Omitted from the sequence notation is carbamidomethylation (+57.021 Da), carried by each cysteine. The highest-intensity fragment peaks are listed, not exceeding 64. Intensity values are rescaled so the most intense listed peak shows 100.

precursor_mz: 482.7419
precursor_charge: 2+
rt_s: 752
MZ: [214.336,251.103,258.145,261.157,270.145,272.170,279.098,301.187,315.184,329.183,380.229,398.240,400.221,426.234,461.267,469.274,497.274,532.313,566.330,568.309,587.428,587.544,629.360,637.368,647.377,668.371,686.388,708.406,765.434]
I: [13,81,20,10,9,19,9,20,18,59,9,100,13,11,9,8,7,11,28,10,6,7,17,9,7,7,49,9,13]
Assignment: DYGPAK[+72.0211]GGK (favoured)
Peak assignments: 251.103 = a2; 258.145 = y5-NH3^2+; 261.157 = y3; 279.098 = b2; 315.184 = y6^2+; 329.183 = internal-AK[+72.0211]G; 426.234 = internal-GPAK[+72.0211]; 461.267 = y4; 532.313 = y5; 629.360 = y6; 686.388 = y7

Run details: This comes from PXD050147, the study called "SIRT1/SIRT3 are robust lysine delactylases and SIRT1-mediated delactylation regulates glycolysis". Derived from Homo sapiens. The protease here was trypsin. Instrument: Q Exactive HF; fragmentation: HCD.